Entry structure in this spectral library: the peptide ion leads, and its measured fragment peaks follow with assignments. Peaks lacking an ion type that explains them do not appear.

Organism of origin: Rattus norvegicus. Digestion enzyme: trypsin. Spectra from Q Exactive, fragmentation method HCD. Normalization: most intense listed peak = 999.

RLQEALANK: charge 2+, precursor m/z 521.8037
147.112 434 y1
244.128 266 y2-NH3
261.155 429 y2
299.668 95 b5²⁺
315.165 35 y3-NH3
332.192 182 y3
510.267 38 b4-NH3
513.289 278 precursor-NH3²⁺
527.293 315 b4
570.332 145 a5
581.304 57 b5-NH3
598.328 736 b5
683.416 457 a6
694.388 118 b6-NH3
711.411 856 b6
754.453 573 a7
765.418 43 b7-NH3
782.450 999 b7
868.493 126 y8-H2O
879.466 47 b8-NH3
896.491 509 b8
How sure: 0.99

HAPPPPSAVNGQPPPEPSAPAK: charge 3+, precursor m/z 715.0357
172.071 47 int(NG)
181.108 45 a2
195.112 90 int(PP)
209.103 202 b2
250.634 93 b5²⁺
300.129 39 int(NGQ)
315.203 89 y3
324.155 42 int(PPE)
333.670 165 b7-H2O²⁺
342.676 52 b7²⁺
355.195 40 int(PSAV)
369.189 203 b8-H2O²⁺
398.713 42 y8²⁺
403.207 57 b4
421.209 58 int(PPPE)
447.240 413 y9²⁺
495.766 643 y10²⁺
500.261 43 b5
547.287 111 int(PPPPSA)
552.314 35 y6-H2O
570.324 305 y6
579.278 49 int(PPEPSA)
666.332 106 b7-H2O
684.344 44 b7
737.376 81 b8-H2O
755.382 291 b8
796.424 274 y8
854.448 146 b9
893.469 426 y9
990.524 999 y10
1153.568 142 b12
How sure: 0.99

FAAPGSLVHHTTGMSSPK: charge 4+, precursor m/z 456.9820
147.113 362 y1
191.117 976 a2
219.113 999 b2
226.118 171 int(APG)
226.154 198 y2-H2O
242.114 169 int(PGS)
244.165 896 y2
258.143 187 int(GSL)
331.196 162 y3
418.228 265 y4
464.222 188 y9-H2O²⁺
512.590 775 y15³⁺
541.753 402 y10²⁺
606.292 379 y6
682.343 167 y13-H2O²⁺
691.350 172 y13²⁺
707.337 388 y7
719.856 765 y14²⁺
768.384 293 y15²⁺
808.384 676 y8
945.442 433 y9
1082.509 268 y10
How sure: 0.99

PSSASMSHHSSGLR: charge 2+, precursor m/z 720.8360
157.097 104 a2
175.119 230 y1
185.093 127 b2
254.113 401 b3-H2O
272.124 226 b3
325.152 71 b4-H2O
343.164 78 b4
345.227 76 y3
397.208 70 y7²⁺
412.180 80 b5-H2O
430.195 90 b5
432.256 195 y4
519.289 584 y5
549.755 132 y10²⁺
619.787 136 y12-H2O²⁺
628.792 542 y12²⁺
656.345 999 y6
672.312 647 y13²⁺
712.330 332 precursor-NH3²⁺
793.408 506 y7
880.440 791 y8
1011.480 467 y9
1098.510 797 y10
1169.544 344 y11
1256.571 250 y12
1343.610 118 y13
How sure: 0.99

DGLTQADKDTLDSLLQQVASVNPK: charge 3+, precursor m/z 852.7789
147.113 171 y1
173.129 106 int(SL-CO)
201.123 119 int(SL)
226.155 160 y2-H2O
242.149 230 int(LQ)
244.165 798 y2
257.125 201 int(QQ)
258.145 136 a3
286.139 235 b3
341.182 271 y3-NH3
358.208 820 y3
369.177 158 b4-H2O
387.187 268 b4
457.277 217 y4
476.765 153 y9-H2O²⁺
497.238 117 b5-H2O
515.245 93 b5
523.242 95 b10²⁺
544.310 544 y5
586.285 140 b6
615.345 999 y6
637.294 276 b12²⁺
671.809 394 b13-H2O²⁺
680.813 364 b13²⁺
714.414 686 y7
728.350 207 b14-H2O²⁺
842.472 627 y8
921.958 138 b17²⁺
944.432 148 b9
953.508 381 y9-NH3
970.533 755 y9
1027.467 149 b10-H2O
1045.475 311 b10
1083.617 374 y10
1158.572 193 b11
1273.589 169 b12
1342.611 308 b13-H2O
1360.620 194 b13
1455.695 133 b14-H2O
1473.706 193 b14
1586.785 179 b15
How sure: 0.99

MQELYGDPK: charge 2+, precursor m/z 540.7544
147.113 126 y1
215.139 76 int(EL-CO)
226.155 146 y2-H2O
243.080 95 b2-NH3
243.134 72 int(EL)
244.165 999 y2
258.109 41 int(QE)
260.106 225 b2
336.119 107 int(YGD)
359.192 15 y3
371.192 34 int(QEL)
372.123 32 b3-NH3
389.149 149 b3
406.196 16 int(ELY)
416.214 57 y4
502.232 26 b4
579.276 120 y5
692.362 78 y6
821.403 178 y7
932.437 64 y8-NH3
949.457 48 y8
How sure: 0.99